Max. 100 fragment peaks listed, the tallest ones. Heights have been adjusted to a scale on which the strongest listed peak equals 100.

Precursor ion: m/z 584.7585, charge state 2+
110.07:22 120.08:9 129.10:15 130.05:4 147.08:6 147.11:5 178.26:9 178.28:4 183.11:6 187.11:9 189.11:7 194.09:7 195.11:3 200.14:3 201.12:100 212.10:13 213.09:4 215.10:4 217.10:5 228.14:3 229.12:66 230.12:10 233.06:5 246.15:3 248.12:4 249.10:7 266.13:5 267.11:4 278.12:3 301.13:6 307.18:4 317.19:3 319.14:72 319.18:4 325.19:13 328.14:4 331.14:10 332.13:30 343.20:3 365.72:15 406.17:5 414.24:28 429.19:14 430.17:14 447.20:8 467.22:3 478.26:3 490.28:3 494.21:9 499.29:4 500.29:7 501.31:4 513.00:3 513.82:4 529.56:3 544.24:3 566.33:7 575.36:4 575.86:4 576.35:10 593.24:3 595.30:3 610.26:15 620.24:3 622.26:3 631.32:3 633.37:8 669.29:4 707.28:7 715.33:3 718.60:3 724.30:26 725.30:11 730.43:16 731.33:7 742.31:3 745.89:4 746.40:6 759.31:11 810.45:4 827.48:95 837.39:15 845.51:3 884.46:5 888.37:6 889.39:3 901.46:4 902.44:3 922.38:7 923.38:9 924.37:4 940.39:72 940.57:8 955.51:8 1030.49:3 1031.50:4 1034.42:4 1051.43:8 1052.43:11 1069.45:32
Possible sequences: {"VECLNYQHY": "99%"}
Molecular formula: C52H73N13O16S
Monoisotopic mass: 1167.5019 Da
Precursor mass error: +0.5 ppm
Explained intensity: 52%
Backbone bonds with an ion: 7 of 8
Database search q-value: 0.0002
Observed mass: 1167.502 Da
Residues the ladder does not order: H8-Y9
Fragment annotation:
| m/z | ion |
|---|---|
| 201.12 | a2 |
| 940.39 | y7 |
| 319.14 | y2 |
| 229.12 | b2 |
| 1069.45 | y8 |
| 332.13 | b3 |
| 724.30 | y5 |
| 110.07 | H immonium |
| 610.26 | y4 |
| 837.39 | y6 |
| 430.17 | y3-17 |
| 429.19 | y3-18 |
| 331.14 | internal CLN |
| 923.38 | y7-17 |
| 494.21 | internal CLNY |
| 447.20 | y3 |
| 1051.43 | y8-18 |
| 707.28 | y5-17 |
| 189.11 | internal CL-28 |
| 301.13 | y2-18 |
| 233.06 | internal EC |
| 217.10 | internal CL |
| 266.13 | internal QH |
| 406.17 | internal NYQ |
| 228.14 | internal LN |

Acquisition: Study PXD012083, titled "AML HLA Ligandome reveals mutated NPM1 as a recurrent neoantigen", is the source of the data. Biological source: Homo sapiens. Conditions of this sample: clinical group: acute myeloid leukemia; extract: HLA-bound peptides (immunoprecipitation). The peptides were analyzed without enzymatic digestion. The spectra were recorded with HCD fragmentation.